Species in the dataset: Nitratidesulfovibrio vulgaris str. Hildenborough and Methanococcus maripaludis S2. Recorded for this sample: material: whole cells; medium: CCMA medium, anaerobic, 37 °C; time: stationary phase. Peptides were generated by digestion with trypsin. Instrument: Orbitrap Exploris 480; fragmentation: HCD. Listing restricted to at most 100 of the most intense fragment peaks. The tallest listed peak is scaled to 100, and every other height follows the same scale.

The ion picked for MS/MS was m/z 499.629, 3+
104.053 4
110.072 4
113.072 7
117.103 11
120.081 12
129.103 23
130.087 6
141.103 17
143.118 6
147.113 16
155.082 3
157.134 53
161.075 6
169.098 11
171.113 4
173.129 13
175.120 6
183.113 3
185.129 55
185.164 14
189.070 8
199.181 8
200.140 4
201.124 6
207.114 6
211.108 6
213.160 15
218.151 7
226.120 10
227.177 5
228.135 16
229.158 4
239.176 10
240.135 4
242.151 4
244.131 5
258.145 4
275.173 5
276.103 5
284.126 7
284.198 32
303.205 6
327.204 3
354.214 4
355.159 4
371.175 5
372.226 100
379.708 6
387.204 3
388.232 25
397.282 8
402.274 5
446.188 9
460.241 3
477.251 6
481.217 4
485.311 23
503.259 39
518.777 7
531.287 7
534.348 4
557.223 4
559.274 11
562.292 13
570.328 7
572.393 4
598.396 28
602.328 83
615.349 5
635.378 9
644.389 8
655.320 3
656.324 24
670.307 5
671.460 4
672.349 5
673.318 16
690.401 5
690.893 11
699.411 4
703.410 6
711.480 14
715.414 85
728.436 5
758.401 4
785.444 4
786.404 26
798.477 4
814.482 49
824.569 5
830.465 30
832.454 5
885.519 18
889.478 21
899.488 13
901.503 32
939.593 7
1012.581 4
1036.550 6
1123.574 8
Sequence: VQSDKDIIIIPGAK
Posterior probability: 0.99
Other possibilities: none
Mods: none | Chemical formula: C67H117N17O21 | Bond coverage: 12 of 13 | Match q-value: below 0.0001 | Species: Methanococcus maripaludis
Identified fragments:
* 129.103 = y(1)-H2O
* 130.087 = y(1)-NH3
* 147.113 = y(1)
* 200.140 = a(2)
* 201.124 = y(2)-NH3
* 211.108 = b(2)-NH3
* 218.151 = y(2)
* 226.120 = int(PGA)
* 228.135 = b(2)
* 258.145 = y(3)-NH3
* 275.173 = y(3)
* 354.214 = y(4)-H2O
* 372.226 = y(4)
* 446.188 = int(SDKD)
* 485.311 = y(5)
* 534.348 = y(10)(2+)
* 598.396 = y(6)
* 635.378 = y(12)(2+)
* 673.318 = b(6)
* 690.401 = y(13)-H2O(2+)
* 690.893 = y(13)-NH3(2+)
* 699.411 = y(13)(2+)
* 711.480 = y(7)
* 786.404 = b(7)
* 824.569 = y(8)
* 899.488 = b(8)
* 939.593 = y(9)
* 1012.581 = b(9)
Probable co-eluting peptide: LAVLVDGGVR [z=2] - y(1) 175.120, b(2) 185.129, b(3) 284.198, y(4) 388.232, b(4) 397.282, y(5) 503.259, y(6) 602.328, y(7) 715.414, y(8) 814.482, y(9) 885.519